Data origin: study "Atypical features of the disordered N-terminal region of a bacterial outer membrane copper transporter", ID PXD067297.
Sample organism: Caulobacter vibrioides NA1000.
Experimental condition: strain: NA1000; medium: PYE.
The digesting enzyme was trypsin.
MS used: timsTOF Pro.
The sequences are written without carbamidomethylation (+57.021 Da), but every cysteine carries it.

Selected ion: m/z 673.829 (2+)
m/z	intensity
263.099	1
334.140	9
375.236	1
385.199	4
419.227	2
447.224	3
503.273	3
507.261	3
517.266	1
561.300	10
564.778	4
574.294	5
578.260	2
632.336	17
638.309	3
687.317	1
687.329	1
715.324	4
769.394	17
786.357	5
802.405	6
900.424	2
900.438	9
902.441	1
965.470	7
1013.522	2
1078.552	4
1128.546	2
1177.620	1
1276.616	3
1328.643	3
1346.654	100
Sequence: AFDLMHAGESIR - 99%
PTMs: none
Calculated monoisotopic mass: 1345.6449 Da
Intensity explained: 84%
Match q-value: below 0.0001
Protein: S-(hydroxymethyl)glutathione dehydrogenase (CCNA_02601, A0A0H3CCJ0)
Organism: Caulobacter vibrioides
Measured neutral mass: 1345.643 Da
Peak labels: 375.236 = y3 | 561.300 = y5 | 632.336 = y6 | 769.394 = y7 | 385.199 = y7²⁺ | 900.438 = y8 | 1013.522 = y9 | 507.261 = y9²⁺ | 1128.546 = y10 | 564.778 = y10²⁺ | 638.309 = y11²⁺ | 334.140 = b3 | 447.224 = b4 | 578.260 = b5 | 715.324 = b6 | 786.357 = b7 | 419.227 = a4 | 687.329 = a6 | 1346.654 = precursor
Probably co-isolated: AVVLYEVGENVR [z=2] - 574.294 = y5 | 802.405 = y7 | 965.470 = y8 | 1078.552 = y9 | 1177.620 = y10